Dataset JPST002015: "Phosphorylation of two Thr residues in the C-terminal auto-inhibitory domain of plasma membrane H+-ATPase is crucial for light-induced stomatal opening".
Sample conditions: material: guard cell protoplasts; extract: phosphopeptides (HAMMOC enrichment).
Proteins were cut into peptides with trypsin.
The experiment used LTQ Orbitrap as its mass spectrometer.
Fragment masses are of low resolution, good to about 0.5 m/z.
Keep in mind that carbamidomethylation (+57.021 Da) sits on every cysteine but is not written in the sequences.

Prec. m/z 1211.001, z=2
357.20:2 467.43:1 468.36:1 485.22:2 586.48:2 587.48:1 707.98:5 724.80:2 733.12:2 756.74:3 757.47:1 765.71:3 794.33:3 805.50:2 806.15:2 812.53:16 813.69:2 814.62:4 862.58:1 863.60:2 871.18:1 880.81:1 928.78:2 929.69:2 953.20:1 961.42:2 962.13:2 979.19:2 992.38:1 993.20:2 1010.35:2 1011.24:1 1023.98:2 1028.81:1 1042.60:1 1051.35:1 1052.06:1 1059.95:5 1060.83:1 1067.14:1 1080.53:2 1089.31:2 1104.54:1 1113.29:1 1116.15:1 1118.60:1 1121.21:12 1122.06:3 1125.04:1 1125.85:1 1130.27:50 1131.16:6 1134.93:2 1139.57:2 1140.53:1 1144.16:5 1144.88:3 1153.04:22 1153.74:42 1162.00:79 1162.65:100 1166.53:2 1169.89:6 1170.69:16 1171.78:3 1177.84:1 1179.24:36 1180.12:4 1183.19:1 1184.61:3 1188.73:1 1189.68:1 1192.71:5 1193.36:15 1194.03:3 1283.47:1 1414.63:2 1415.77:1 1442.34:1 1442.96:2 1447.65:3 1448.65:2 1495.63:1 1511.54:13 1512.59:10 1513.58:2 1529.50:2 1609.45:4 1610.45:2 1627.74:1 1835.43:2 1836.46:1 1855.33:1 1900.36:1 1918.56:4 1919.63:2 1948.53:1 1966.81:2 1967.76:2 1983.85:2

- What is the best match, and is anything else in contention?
  1. (ac)-MEVYNDDTEM(ox)RS(ph)PETQPIK	99%

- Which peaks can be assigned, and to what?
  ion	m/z
y3+ +PIK	357.20
y5+ +TQ	586.48
y7+ +PE	812.53
y13++	814.62
y17++	1059.95
b12+	1609.45
b14+ +PE	1835.43
y10-H3PO4+	1184.61
y12-H3PO4++	707.98
b9-H2O+	1121.21
b12-H3PO4+	1511.54
b15-H2O+	1918.56
b16-H3PO4+	1966.81
precursor-H3PO4++	1162.00
y7+ isotope	813.69
b9-H2O+ isotope	1122.06
b12+ isotope	1610.45
b14+ isotope	1836.46
b16-H3PO4+ isotope	1967.76

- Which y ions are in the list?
  y3, y5, y7, y13 and y17.

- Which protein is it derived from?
  Zinc finger BED domain-containing protein DAYSLEEPER (HAT, Q9M2N5), residues 1 to 19.

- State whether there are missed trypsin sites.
  1, located after R11.